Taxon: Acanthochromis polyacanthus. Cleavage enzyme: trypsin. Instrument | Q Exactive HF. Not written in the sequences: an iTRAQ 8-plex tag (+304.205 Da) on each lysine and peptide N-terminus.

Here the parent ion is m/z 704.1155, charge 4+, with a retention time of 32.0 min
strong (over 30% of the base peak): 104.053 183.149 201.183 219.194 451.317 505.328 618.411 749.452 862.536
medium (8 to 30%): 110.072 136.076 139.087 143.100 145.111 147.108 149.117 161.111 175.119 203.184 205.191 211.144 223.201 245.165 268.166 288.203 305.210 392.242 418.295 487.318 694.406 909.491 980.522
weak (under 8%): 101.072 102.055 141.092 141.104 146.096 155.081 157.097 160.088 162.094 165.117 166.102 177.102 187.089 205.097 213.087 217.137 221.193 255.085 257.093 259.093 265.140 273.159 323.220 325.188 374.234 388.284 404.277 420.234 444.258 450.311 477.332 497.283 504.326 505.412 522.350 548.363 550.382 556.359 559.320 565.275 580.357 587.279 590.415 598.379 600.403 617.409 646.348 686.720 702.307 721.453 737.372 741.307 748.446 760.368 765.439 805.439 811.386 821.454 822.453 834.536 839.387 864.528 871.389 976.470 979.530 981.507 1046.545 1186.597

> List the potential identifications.
SIIMLPIGGFDDGM(+15.99)HSQNEK
Match confidence: 99%

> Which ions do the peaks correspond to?
- 451.32: y1
- 580.36: y2
- 694.41: y3
- 822.45: y4
- 909.49: y5
- 1046.55: y6
- 871.39: y13^2
- 392.24: b1
- 505.33: b2
- 618.41: b3
- 749.45: b4
- 862.54: b5
- 805.44: y4-NH3
- 839.39: y13-CH4SO^2
- 487.32: b2-H2O
- 600.40: b3-H2O
- 477.33: a2
- 590.42: a3
- 721.45: a4
- 834.54: a5
- 177.10: GF-CO internal
- 183.15: LP-CO internal
- 205.10: GF internal
- 211.14: LP internal
- 268.17: PIG internal
- 325.19: PIGG internal
- 587.28: PIGGFD internal
- 101.07: imm Q
- 102.06: imm E
- 104.05: imm M
- 110.07: imm H
- 305.21: cleaved tag

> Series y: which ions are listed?
y1, y2, y3, y4, y5, y6 and y13.

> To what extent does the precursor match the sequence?
Referenced to the computed m/z of 704.1160, the error is -0.7 ppm.

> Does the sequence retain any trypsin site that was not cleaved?
No.